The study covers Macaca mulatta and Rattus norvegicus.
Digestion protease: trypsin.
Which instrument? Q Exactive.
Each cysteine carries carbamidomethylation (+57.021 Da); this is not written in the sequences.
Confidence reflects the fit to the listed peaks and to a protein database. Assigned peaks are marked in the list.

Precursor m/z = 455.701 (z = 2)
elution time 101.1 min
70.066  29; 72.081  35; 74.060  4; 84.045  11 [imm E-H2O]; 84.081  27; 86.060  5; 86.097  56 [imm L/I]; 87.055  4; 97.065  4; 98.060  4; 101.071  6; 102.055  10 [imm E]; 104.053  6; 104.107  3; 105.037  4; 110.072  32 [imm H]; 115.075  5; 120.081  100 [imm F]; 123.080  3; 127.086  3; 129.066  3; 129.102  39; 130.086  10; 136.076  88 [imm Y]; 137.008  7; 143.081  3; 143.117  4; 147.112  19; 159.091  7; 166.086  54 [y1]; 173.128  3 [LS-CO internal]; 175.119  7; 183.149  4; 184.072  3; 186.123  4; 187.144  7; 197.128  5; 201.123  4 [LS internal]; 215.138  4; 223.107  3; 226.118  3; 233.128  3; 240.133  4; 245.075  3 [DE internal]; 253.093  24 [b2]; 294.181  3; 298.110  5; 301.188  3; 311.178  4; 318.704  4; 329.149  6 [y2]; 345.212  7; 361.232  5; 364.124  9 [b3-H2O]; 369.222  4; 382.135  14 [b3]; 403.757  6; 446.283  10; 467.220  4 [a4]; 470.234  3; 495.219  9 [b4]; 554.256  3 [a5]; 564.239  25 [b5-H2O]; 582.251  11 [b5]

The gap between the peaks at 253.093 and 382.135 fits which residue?
The gap is 129.042, which matches glutamate (E), residue mass 129.043.

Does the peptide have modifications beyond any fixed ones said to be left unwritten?
No modification to report.

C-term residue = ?
F, that is, phenylalanine.

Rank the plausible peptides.
HDELSYF, almost certain

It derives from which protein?
Cystatin-B (CSTB, F7DLR1, Macaca mulatta), residues 95 to 101 (not unique: other genes encoding it, 1).

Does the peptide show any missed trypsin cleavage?
Zero.

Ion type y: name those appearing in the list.
y1 and y2.

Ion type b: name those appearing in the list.
b2, b3, b4 and b5.